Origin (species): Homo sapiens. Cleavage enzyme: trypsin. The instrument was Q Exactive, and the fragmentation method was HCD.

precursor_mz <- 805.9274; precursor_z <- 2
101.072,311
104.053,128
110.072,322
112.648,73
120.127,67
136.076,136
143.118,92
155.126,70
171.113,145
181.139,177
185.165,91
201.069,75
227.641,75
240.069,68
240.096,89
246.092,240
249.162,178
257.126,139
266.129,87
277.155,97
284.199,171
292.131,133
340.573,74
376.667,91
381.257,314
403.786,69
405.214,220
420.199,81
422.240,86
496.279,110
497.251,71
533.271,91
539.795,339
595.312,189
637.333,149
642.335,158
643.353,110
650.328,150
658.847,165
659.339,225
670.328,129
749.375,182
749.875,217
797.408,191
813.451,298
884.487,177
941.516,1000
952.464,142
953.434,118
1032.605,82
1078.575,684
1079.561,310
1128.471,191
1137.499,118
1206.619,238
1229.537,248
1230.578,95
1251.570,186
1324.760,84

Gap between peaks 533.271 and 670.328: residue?
The residue mass of histidine (H) is 137.059, which matches the gap of 137.057.

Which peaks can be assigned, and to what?
941.52 is y9; 1078.58 is y10; 539.80 is y10 2+; 110.07 is H immonium; 381.26 is y3; 101.07 is Q immonium; 813.45 is y7; 1206.62 is y11; 659.34 is y12-NH3 2+; 405.21 is b3; 749.88 is y13 2+ iso1; 797.41 is prec-NH3 2+; 595.31 is y11-NH3 2+; 749.38 is y13 2+; 249.16 is a2; 181.14 is y1; 884.49 is y8; 658.85 is y12-H2O 2+; 642.34 is a5; 171.11 is internal GL; 257.13 is internal QQ; 136.08 is Y immonium; 292.13 is internal YQ; 670.33 is b5; 643.35 is y5; 496.28 is y4; 277.16 is b2; 1230.58 is b11; 143.12 is internal GL-CO; 533.27 is b4

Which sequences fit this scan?
- LYQQHGAGLFDVTR(+6)	very strong, 99%

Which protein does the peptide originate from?
Tripeptidyl-peptidase 1 (TPP1, O14773), residues 507 to 520.

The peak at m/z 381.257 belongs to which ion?
That's y3 at m/z 381.257, in other words the last 3 residues (VTR), charge 1+.